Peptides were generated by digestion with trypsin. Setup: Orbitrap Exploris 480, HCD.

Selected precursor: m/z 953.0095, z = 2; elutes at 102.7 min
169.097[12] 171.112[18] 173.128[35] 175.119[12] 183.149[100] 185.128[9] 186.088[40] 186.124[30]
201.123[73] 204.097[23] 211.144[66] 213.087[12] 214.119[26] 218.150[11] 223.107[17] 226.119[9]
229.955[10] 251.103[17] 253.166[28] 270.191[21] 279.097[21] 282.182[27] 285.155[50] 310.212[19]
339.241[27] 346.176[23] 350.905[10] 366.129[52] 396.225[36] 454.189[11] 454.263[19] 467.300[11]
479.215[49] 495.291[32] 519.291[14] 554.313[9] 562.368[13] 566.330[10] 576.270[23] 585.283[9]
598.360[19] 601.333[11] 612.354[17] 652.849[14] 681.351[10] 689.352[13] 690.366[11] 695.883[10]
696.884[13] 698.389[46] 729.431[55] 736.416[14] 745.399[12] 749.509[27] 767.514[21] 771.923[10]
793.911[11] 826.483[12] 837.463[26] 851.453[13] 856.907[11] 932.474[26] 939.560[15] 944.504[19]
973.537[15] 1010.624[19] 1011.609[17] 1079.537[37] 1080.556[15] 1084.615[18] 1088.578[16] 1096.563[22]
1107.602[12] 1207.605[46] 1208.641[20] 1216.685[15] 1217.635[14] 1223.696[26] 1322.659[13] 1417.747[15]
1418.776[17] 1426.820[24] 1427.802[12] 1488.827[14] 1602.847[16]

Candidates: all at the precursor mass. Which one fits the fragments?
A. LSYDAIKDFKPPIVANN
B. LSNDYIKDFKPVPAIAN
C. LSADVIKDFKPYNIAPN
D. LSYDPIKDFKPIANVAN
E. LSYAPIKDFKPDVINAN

D: LSYDPIKDFKPIANVAN.

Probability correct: 99%
Peak assignments: b2+ (201.123) | internal PIKDFK (729.431) | internal SYD (366.129) | y3-H2O+ (285.155) | b4+ (479.215) | y7+ (698.389) | y2-H2O+ (186.088) | b9+ (1079.537) | internal PIAN (396.225) | a2+ (173.128) | internal PIANV (495.291) | internal PIA (282.182) | internal PIK (339.241) | b8+ (932.474) | y13+ (1426.820) | y2+ (204.097) | b5+ (576.270) | b3-H2O+ (346.176) | internal DPIK (454.263) | precursor-NH3++ (944.504) | y10+ (1088.578) | b14+ (1602.847) | y9+ (973.537) | y11+ (1216.685) | b12+ (1417.747) | b13+ (1488.827) | internal KDFK (519.291) | b11++ (652.849) | b6+ (689.352) | b15++ (851.453) | y8+ (826.483) | y6+ (601.333) | internal PIANVA (566.330) | y7-NH3+ (681.351)